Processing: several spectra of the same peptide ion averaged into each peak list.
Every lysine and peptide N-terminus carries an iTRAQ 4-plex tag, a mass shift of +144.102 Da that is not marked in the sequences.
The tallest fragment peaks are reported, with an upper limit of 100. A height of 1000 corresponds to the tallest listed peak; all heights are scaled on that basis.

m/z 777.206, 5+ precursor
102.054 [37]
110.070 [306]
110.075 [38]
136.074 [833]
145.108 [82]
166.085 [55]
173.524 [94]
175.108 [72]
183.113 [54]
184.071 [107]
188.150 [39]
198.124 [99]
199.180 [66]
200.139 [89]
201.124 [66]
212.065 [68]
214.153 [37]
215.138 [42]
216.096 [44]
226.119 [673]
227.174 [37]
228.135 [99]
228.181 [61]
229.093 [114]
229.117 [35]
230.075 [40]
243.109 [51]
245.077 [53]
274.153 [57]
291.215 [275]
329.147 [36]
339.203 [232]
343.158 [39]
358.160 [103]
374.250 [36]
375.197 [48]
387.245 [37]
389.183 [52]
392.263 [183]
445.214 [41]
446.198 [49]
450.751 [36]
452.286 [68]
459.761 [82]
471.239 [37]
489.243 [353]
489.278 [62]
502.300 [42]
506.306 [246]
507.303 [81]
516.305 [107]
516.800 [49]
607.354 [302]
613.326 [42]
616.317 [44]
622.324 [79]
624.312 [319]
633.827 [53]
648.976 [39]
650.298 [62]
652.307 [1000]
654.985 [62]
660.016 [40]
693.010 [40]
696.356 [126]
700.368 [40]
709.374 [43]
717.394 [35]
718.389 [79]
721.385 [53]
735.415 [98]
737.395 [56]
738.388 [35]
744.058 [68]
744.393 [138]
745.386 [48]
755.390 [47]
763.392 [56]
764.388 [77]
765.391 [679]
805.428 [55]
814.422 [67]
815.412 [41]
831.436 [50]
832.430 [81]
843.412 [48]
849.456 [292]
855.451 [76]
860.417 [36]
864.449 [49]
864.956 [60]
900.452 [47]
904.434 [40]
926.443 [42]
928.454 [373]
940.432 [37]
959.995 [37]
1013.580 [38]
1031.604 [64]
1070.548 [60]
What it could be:
1. ETNYIYPQIIEDININKNNNNNINQTNTK: 90%
Residues the ladder does not order: P7-I15, N16-I23
Marked peaks: immonium E = 102.054; immonium Y = 136.074; tag ion = 145.108; int(PQ-28) = 198.124; int(II-28) = 199.180; int(IN-28) = 200.139; int(DI-28) = 201.124; int(TN) = 216.096; int(PQ) = 226.119; int(II) = 227.174; int(IN) = 228.135; int(NN) = 229.093; int(DI) = 229.117; int(NQ) = 243.109; int(ED) = 245.077; b1 = 274.153; y1 = 291.215; int(PQI) = 339.203; int(DIN) = 343.158; int(IED) = 358.160; y2-18 = 374.250; b2 = 375.197; int(NK) = 387.245; int(YPQ) = 389.183; y2 = 392.263; int(PQII) = 452.286; int(IIED) = 471.239; b3 = 489.243; y3-17 = 489.278; y3 = 506.306; y3 isotope = 507.303; y4 = 607.354; a4 = 624.312; b4 = 652.307; int(PQIIED) = 696.356; y5-17 = 718.389; y5 = 735.415; a5 = 737.395; a5 isotope = 738.388; b5 = 765.391; y6-17 = 832.430; y6 = 849.456; a6 = 900.452; b6 = 928.454; y14^2+ = 959.995

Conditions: Origin (species): Plasmodium falciparum. Fragmentation was carried out by HCD.